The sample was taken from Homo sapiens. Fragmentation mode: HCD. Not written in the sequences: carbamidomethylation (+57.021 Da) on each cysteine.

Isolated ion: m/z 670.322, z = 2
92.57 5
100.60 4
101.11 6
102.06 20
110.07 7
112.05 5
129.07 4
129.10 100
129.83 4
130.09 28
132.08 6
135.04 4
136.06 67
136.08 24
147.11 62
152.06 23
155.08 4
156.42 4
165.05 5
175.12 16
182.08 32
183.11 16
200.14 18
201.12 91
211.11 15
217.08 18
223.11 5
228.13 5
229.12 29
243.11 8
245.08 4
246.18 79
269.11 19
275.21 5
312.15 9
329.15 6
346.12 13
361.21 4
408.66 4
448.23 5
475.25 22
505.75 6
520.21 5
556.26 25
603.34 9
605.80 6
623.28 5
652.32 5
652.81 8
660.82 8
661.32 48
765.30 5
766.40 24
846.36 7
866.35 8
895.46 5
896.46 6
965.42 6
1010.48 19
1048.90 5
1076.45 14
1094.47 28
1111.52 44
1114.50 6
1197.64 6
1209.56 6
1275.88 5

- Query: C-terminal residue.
  That is lysine (K).

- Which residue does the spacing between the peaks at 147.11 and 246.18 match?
  Gap: 99.07 | Match: valine (V) | Residue mass: 99.07

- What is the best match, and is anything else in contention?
  EVTDEYKNDVK
Confidence in the match: 99%

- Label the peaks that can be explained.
  101.11: imm(K), 102.06: a1, 129.10: y1-H2O, 130.09: y1-NH3, 136.08: imm(Y), 147.11: y1, 201.12: a2, 211.11: b2-H2O, 217.08: TD internal, 229.12: b2, 245.08: DE internal, 246.18: y2, 312.15: b3-H2O, 346.12: TDE internal, 361.21: y3, 448.23: y7++, 475.25: y4, 505.75: y8++, 556.26: y9++, 603.34: y5, 605.80: y10++, 661.32: precursor-H2O++, 766.40: y6, 895.46: y7, 1010.48: y8, 1076.45: b9-H2O, 1094.47: b9, 1111.52: y9

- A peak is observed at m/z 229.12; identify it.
  The m/z 229.12 peak is b2, meaning the first 2 residues (EV), charge 1+.

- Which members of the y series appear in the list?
  y1, y2, y3, y4, y5, y6, y7, y8, y9 and y10.